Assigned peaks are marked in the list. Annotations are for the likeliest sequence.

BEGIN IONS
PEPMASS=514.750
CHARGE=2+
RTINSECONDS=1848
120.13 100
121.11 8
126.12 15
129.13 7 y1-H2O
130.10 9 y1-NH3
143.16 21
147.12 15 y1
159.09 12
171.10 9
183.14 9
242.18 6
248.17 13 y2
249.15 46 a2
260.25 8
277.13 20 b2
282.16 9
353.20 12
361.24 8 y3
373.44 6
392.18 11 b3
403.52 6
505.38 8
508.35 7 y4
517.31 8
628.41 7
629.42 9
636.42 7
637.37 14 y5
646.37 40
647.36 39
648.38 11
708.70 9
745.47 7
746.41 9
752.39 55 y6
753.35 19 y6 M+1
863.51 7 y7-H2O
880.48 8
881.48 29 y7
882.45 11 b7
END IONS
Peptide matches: {"FEDEFLTK": "99%"}
Modified residues: none
Molecular formula: C48H69N9O16
Calculated mass: 1027.4862 Da
Intensity explained: 42%
Protein: peptidylprolyl isomerase (Ccel_3089, B8I055)
Residues: 329-336
Species: Ruminiclostridium cellulolyticum
Precursor neutral mass: 1027.485 Da
Order taken from the database: none

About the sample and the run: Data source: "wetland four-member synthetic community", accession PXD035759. Sample conditions: organism: Ruminiclostridium cellulolyticum + Desulfovibrio vulgaris + Methanospirillum hungatei + Methanosaeta concilii; strain: H10 + Hildenborough + JF-1 + GP6; material: cells (quad-culture cell pellet); medium: modified VM medium with 10 g/L cellulose. Enzyme: trypsin. MS2 spectra: HCD, acquired on LTQ Orbitrap Elite. Low-resolution MS/MS; allow 0.5 m/z on fragment masses.